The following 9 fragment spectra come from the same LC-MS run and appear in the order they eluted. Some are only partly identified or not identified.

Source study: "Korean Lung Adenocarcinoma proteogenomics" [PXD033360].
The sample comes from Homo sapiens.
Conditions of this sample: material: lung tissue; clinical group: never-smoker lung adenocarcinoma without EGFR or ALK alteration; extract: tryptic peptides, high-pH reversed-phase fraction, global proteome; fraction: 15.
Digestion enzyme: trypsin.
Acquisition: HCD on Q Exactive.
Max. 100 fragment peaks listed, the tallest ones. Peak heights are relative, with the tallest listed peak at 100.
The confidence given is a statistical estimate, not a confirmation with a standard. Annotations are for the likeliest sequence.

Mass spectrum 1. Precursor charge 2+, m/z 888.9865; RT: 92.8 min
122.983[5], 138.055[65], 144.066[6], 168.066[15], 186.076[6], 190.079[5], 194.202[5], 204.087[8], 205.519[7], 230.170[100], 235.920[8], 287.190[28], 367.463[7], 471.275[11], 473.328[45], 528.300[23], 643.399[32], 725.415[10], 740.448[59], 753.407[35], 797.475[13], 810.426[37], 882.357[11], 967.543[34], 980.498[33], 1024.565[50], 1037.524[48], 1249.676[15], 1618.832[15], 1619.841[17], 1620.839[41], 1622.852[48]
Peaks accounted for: 473.328 y2, 643.399 y4, 740.448 y5, 797.475 y6, 967.543 y8, 1024.565 y9, 1249.676 y11, 287.190 b1, 471.275 b3, 528.300 b4, 753.407 b6, 810.426 b7, 980.498 b9, 1037.524 b10, 725.415 a6, 230.170 intact tag
Rank 1: [+229.1629]-GPSGPQGP[+15.9949]GGPP[+15.9949]GPK[+229.1629] (leaning)

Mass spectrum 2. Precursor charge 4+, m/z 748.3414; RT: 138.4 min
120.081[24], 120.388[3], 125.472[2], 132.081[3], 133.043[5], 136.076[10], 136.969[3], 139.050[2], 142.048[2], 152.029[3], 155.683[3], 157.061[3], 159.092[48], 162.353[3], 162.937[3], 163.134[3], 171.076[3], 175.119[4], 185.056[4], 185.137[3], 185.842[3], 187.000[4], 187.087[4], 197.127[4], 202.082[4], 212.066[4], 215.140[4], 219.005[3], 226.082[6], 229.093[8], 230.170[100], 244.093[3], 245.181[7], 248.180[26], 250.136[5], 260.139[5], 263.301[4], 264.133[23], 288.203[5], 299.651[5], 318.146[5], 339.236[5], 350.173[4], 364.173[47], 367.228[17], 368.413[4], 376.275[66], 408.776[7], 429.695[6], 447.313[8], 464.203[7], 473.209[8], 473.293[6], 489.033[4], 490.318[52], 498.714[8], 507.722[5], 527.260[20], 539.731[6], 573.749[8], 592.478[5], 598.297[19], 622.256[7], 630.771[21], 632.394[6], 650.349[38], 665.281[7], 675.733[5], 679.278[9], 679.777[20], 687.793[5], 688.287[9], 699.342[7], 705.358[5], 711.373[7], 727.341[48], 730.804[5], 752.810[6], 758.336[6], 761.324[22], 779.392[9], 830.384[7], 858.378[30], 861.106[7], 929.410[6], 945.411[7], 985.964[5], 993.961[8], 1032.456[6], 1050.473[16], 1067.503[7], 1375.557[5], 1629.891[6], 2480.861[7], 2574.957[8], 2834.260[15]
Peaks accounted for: 376.275 y1, 490.318 y2, 650.349 y3, 779.392 y4, 1067.503 y7, 367.228 b1, 527.260 b2, 264.133 b2++, 598.297 b3, 299.651 b3++, 727.341 b4, 364.173 b4++, 858.378 b5, 429.695 b5++, 945.411 b6, 473.209 b6++, 573.749 b8++, 630.771 b9++, 687.793 b10++, 761.324 b11++, 473.293 y2-NH3, 1050.473 y7-NH3, 464.203 b6-H2O++, 507.722 b7-H2O++, 622.256 b9-NH3++, 679.278 b10-NH3++, 752.810 b11-NH3++, 339.236 a1, 699.342 a4, 830.384 a5, 197.127 int. LT-H2O, 202.082 int. SN, 215.140 int. LT, 226.082 int. NE-H2O, 229.093 int. NN, 244.093 int. NE, 120.081 immonium F, 133.043 immonium C(cam), 159.092 immonium W, 230.170 intact tag, 679.777 b10-NH3++ isotope
Rank 1: [+229.1629]-HC[+57.0215]AEMSSNNNFLTWSSNEC[+57.0215]NK[+229.1629] with an M+2 precursor (confident)

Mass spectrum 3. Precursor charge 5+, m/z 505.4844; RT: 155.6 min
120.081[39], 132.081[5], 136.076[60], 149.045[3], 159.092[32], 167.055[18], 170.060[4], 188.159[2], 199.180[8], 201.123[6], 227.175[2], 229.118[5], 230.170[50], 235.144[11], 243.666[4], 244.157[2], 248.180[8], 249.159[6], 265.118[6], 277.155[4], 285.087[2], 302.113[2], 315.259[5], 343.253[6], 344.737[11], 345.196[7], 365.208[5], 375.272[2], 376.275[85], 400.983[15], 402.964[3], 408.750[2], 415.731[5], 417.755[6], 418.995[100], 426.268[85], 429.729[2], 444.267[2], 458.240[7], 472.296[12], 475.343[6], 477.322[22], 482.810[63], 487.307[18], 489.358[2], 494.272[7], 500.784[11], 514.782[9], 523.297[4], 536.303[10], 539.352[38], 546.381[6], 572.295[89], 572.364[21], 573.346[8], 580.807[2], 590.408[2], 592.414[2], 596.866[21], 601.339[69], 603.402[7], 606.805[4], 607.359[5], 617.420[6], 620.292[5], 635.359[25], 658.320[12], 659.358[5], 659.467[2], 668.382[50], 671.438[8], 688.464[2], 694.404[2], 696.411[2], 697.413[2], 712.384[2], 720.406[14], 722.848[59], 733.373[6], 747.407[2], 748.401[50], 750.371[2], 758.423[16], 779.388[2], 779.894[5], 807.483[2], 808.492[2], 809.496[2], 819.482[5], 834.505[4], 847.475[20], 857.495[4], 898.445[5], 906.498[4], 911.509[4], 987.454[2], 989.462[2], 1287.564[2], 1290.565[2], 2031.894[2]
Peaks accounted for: 376.275 y1, 688.464 y4, 344.737 y4++, 426.268 y5++, 482.810 y6++, 539.352 y7++, 596.866 y8++, 345.196 b1, 444.267 b2, 365.208 b4++, 429.729 b5++, 458.240 b6++, 514.782 b7++, 572.295 b8++, 722.848 b10++, 779.388 b11++, 671.438 y4-NH3, 834.505 y5-NH3, 417.755 y5-NH3++, 712.384 b4-NH3, 898.445 b6-NH3, 199.180 int. LI-CO, 201.123 int. VE-CO, 227.175 int. LI, 229.118 int. VE, 249.159 int. IY-CO, 277.155 int. IY, 302.113 int. DW, 136.076 immonium Y, 159.092 immonium W, 230.170 intact tag, 779.894 b11++ isotope
Rank 1: [+229.1629]-DVEREGLDWDLIYVGRK[+229.1629] with an M+2 precursor (confident)

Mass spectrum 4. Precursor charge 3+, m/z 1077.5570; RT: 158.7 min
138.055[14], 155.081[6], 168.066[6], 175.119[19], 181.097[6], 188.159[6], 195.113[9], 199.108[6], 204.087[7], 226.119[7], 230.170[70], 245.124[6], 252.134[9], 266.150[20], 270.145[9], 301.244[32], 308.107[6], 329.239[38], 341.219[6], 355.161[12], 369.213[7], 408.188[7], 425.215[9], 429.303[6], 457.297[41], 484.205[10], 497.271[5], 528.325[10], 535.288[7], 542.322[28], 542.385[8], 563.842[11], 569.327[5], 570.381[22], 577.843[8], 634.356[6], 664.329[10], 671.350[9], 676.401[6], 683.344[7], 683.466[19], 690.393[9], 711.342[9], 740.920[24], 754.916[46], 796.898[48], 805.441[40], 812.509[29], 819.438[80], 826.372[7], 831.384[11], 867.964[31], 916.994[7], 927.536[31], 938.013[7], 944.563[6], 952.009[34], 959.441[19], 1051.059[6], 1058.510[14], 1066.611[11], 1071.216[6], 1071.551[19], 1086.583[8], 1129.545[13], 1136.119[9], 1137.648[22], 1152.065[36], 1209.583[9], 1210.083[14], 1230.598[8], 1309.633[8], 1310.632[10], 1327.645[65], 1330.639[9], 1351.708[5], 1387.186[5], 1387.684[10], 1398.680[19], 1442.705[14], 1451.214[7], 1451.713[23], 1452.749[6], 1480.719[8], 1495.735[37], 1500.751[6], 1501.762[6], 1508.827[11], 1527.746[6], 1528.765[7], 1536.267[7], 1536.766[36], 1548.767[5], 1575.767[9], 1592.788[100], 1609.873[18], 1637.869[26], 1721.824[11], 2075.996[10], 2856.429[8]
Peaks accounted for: 175.119 y1, 425.215 y3, 671.350 y5, 831.384 y6, 959.441 y7, 1058.510 y8, 1129.545 y9, 1230.598 y10, 1327.645 y11, 664.329 y11++, 1398.680 y12, 1495.735 y13, 1592.788 y14, 796.898 y14++, 1721.824 y15, 2075.996 y19, 1152.065 y21++, 1209.583 y22++, 1330.639 y24++, 1387.186 y25++, 1451.214 y26++, 329.239 b1, 457.297 b2, 570.381 b3, 683.466 b4, 812.509 b5, 927.536 b6, 542.322 b7++, 577.843 b8++, 690.393 b11++, 1508.827 b12, 754.916 b12++, 1637.869 b13, 819.438 b13++, 867.964 b14++, 952.009 b16++, 1051.059 b18++, 1086.583 b19++, 1136.119 b20++, 245.124 y2-NH3, 408.188 y3-NH3, 1309.633 y11-H2O, 1575.767 y14-NH3, 1442.705 y26-NH3++, 1066.611 b7-NH3, 1137.648 b8-NH3, 569.327 b8-NH3++, 301.244 a1, 429.303 a2, 542.385 a3, 1609.873 a13, 1071.216 prec-H2O+++, 1071.551 prec-NH3+++, 155.081 int. PG, 181.097 int. PT-H2O, 195.113 int. PP, 199.108 int. PT, 226.119 int. APG, 252.134 int. APT-H2O, 266.150 int. PPA, 270.145 int. APT, 308.107 int. C[+57.0215]F, 355.161 int. PGAE, 369.213 int. PTAV, 484.205 int. PGAEE, 497.271 int. PTAVQ, 535.288 int. PPAPTA, 230.170 intact tag, 1210.083 y22++ isotope, 1310.632 y11-H2O isotope, 1387.684 y25++ isotope, 1451.713 y26++ isotope
Rank 1: [+229.1629]-VQLLEDRAPGAEEPPAPTAVQC[+57.0215]FVYSR with an M+1 precursor (confident)

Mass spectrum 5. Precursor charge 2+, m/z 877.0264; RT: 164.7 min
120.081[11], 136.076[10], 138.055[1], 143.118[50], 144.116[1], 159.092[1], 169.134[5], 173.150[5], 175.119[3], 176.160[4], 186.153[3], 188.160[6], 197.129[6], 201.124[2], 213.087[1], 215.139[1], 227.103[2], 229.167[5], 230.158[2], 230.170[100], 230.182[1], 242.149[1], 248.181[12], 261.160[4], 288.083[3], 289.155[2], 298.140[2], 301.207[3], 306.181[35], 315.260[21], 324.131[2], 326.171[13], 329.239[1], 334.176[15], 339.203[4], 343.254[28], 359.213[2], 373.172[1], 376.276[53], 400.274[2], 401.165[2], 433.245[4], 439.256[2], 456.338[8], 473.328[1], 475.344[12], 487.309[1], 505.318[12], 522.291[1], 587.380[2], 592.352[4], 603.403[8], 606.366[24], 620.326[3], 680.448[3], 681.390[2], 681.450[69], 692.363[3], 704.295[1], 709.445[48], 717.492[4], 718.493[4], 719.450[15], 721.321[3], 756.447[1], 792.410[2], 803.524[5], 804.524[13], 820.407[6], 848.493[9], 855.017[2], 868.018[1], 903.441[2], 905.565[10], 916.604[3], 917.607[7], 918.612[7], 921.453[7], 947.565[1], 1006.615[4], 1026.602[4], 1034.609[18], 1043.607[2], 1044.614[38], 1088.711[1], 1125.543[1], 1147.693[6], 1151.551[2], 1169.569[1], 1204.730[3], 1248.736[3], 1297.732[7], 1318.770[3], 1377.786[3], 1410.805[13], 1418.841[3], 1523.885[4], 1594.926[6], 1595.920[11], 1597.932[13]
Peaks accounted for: 376.276 y1, 505.318 y2, 606.366 y3, 719.450 y4, 848.493 y5, 947.565 y6, 1044.614 y7, 1297.732 y10, 1410.805 y11, 343.254 b1, 456.338 b2, 709.445 b5, 905.565 b7, 1034.609 b8, 1147.693 b9, 1248.736 b10, 1377.786 b11, 487.309 y2-H2O, 1026.602 y7-H2O, 315.260 a1, 681.450 a5, 1006.615 a8, 868.018 prec-H2O++, 326.171 int. PVE, 439.256 int. PVEI, 230.170 intact tag
Rank 1: [+229.1629]-IID[-18.0106]GVPVEITEK[+229.1629] (fairly confident)

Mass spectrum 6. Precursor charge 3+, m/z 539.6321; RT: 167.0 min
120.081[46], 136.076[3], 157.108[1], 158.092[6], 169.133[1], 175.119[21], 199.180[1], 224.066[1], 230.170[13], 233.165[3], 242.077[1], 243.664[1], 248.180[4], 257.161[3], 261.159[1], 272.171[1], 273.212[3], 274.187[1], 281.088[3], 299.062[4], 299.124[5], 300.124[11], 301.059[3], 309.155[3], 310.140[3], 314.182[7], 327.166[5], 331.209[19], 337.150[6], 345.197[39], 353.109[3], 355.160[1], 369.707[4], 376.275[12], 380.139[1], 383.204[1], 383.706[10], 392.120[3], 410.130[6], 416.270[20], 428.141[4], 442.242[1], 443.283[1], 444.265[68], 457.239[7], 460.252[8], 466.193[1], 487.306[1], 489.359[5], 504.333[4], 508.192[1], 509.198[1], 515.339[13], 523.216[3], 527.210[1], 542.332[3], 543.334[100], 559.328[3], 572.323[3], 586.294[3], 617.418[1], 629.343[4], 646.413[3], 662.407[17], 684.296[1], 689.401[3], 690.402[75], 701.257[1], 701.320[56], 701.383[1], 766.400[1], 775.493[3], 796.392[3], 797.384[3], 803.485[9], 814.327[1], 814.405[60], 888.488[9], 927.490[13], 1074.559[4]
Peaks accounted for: 175.119 y1, 274.187 y2, 331.209 y3, 460.252 y4, 701.320 y7, 814.405 y8, 927.490 y9, 1074.559 y10, 345.197 b1, 444.265 b2, 543.334 b3, 690.402 b4, 803.485 b5, 157.108 y1-H2O, 158.092 y1-NH3, 257.161 y2-NH3, 314.182 y3-NH3, 442.242 y4-H2O, 586.294 y6-H2O, 684.296 y7-NH3, 796.392 y8-H2O, 797.384 y8-NH3, 416.270 a2, 515.339 a3, 662.407 a4, 775.493 a5, 224.066 int. D[-18.0106]GS-H2O, 233.165 int. FL-CO, 242.077 int. D[-18.0106]GS, 261.159 int. FL, 355.160 int. LD[-18.0106]GS, 120.081 immonium F, 230.170 intact tag
Rank 1: [+229.1629]-DVVFLLD[-18.0106]GSEGVR (leaning) / [+229.1629]-DVVFLLDGS[-18.0106]EGVR (doubtful)
The doubt is over which residue is modified.

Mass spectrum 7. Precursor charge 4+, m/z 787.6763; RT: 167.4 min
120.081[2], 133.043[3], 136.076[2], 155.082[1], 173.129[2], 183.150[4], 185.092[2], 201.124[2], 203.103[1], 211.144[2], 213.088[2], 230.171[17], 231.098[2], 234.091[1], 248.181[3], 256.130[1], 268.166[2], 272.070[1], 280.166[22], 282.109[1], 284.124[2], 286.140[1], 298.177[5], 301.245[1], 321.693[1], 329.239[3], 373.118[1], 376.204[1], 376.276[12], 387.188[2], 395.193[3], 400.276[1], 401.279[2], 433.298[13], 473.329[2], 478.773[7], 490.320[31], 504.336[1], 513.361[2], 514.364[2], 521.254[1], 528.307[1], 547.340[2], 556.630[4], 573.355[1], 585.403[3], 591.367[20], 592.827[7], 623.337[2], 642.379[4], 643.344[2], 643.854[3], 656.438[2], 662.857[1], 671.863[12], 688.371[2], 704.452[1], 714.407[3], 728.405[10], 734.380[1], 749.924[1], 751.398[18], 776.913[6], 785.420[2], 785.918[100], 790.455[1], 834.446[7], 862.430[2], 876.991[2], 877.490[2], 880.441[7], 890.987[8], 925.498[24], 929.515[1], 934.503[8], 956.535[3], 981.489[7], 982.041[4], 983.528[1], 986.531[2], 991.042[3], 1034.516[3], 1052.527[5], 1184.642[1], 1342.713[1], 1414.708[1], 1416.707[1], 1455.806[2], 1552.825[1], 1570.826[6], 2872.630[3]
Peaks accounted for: 376.276 y1, 433.298 y2, 490.320 y3, 591.367 y4, 751.398 y5, 376.204 y5++, 880.441 y6, 981.489 y7, 1052.527 y8, 329.239 b1, 956.535 b6, 478.773 b6++, 528.307 b7++, 1184.642 b8, 592.827 b8++, 1342.713 b10, 671.863 b10++, 1455.806 b11, 728.405 b11++, 1570.826 b12, 785.918 b12++, 834.446 b13++, 890.987 b14++, 934.503 b15++, 991.042 b16++, 573.355 y4-H2O, 862.430 y6-H2O, 1034.516 y8-H2O, 662.857 b10-H2O++, 1552.825 b12-H2O, 776.913 b12-H2O++, 925.498 b15-H2O++, 982.041 b16-H2O++, 301.245 a1, 173.129 int. LS-CO, 183.150 int. PL-CO, 185.092 int. DP-CO, 201.124 int. LS, 203.103 int. ET-CO, 211.144 int. PL, 213.088 int. DP, 231.098 int. ET, 280.166 int. PLS-H2O, 286.140 int. GLD, 298.177 int. PLS, 387.188 int. VETG, 133.043 immonium C(cam), 230.171 intact tag
Rank 1: [+229.1629]-VVQREDVETGLDPLSLLATEC[+57.0215]TGGK[+229.1629] with an M+2 precursor (confident)

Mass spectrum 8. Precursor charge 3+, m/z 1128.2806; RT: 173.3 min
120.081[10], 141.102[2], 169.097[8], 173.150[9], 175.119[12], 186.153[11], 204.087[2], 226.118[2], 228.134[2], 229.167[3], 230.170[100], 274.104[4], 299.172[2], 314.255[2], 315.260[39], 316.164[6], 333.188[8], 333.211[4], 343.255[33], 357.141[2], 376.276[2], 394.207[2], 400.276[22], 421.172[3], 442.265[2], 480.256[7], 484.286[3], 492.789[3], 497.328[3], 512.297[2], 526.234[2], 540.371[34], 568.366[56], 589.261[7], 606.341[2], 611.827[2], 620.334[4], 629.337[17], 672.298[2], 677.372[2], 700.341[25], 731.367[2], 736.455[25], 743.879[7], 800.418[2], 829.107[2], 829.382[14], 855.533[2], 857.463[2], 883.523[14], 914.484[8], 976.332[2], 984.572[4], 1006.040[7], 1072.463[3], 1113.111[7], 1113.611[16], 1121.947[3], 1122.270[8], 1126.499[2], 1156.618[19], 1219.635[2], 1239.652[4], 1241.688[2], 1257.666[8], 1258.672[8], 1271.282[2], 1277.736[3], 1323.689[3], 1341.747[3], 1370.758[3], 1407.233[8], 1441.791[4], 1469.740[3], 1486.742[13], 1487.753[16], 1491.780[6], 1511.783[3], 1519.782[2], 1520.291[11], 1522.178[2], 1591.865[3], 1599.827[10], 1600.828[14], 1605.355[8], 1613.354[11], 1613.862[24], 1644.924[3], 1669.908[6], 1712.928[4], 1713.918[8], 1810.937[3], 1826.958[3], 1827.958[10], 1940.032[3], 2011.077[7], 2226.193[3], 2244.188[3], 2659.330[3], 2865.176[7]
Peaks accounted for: 175.119 y1, 333.188 y3, 480.256 y4, 700.341 y6, 829.382 y7, 1072.463 y9, 1486.742 y11, 743.879 y11++, 1599.827 y12, 800.418 y12++, 1712.928 y13, 1826.958 y14, 1940.032 y15, 2011.077 y16, 1006.040 y16++, 1113.111 y18++, 1407.233 y24++, 1519.782 y27++, 343.255 b1, 400.276 b2, 497.328 b3, 568.366 b4, 736.455 b6, 883.523 b7, 984.572 b8, 1156.618 b10, 1257.666 b11, 1370.758 b12, 1441.791 b13, 316.164 y3-NH3, 1239.652 b11-H2O, 315.260 a1, 540.371 a4, 855.533 a7, 1121.947 prec-NH3+++, 141.102 int. PA-CO, 169.097 int. PA, 226.118 int. GPA, 228.134 int. LN, 274.104 int. TGD, 299.172 int. ALN, 421.172 int. FTGD, 589.261 int. PAFTGD, 120.081 immonium F, 230.170 intact tag, 1113.611 y18++ isotope, 1258.672 b11 isotope, 1487.753 y11 isotope, 1520.291 y27++ isotope, 1600.828 y12 isotope, 1713.918 y13 isotope, 1827.958 y14 isotope
Rank 1: [+229.1629]-IGPAPAFTGDTIALNIIK[+229.1629]GNEEGYFGTR with an M+2 precursor (confident)

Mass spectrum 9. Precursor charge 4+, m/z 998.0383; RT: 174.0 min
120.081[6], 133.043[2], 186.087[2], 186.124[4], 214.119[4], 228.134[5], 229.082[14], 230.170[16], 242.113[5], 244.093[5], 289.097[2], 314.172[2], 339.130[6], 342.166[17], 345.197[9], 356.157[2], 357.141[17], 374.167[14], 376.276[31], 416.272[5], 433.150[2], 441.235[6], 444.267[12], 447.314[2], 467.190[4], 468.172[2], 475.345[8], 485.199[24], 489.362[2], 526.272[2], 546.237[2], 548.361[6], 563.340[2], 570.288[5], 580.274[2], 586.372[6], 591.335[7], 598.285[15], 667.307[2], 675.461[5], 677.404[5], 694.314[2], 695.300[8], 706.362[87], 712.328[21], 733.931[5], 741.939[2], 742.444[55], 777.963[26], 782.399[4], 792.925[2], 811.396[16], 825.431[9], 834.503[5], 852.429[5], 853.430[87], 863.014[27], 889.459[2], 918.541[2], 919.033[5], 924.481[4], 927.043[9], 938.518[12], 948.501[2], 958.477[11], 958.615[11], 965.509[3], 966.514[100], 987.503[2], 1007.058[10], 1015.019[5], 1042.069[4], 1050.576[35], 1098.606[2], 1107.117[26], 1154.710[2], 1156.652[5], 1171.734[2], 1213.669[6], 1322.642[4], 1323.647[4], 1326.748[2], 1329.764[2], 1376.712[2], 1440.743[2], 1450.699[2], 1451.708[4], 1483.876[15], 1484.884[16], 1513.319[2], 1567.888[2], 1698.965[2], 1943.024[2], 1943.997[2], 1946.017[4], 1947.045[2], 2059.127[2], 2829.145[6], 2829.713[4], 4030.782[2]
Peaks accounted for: 376.276 y1, 475.345 y2, 675.461 y4, 958.615 y7, 1171.734 y9, 586.372 y9++, 1483.876 y12, 742.444 y12++, 777.963 y13++, 834.503 y14++, 863.014 y15++, 927.043 y16++, 1007.058 y17++, 1050.576 y18++, 1107.117 y19++, 1156.652 y20++, 1213.669 y21++, 345.197 b1, 444.267 b2, 591.335 b3, 706.362 b4, 853.430 b5, 966.514 b6, 1322.642 b10, 1450.699 b11, 1154.710 y9-NH3, 733.931 y12-NH3++, 1042.069 y18-NH3++, 1098.606 y19-NH3++, 948.501 b6-H2O, 416.272 a2, 563.340 a3, 825.431 a5, 938.518 a6, 186.087 int. QG, 186.124 int. NV-CO, 214.119 int. NV, 228.134 int. LN, 242.113 int. PGS, 244.093 int. DQ, 289.097 int. C[+57.0215]Q, 357.141 int. PGSD, 433.150 int. SC[+57.0215]QG, 485.199 int. PGSDQ, 526.272 int. PSQGR, 598.285 int. PGSDQL, 120.081 immonium F, 133.043 immonium C(cam), 230.170 intact tag, 1323.647 b10 isotope, 1484.884 y12 isotope
Rank 1: [+229.1629]-DVFDFIPGSDQLNVISC[+57.0215]QGLAPSQGRP[+15.9949]GLSLVK[+229.1629] (leaning)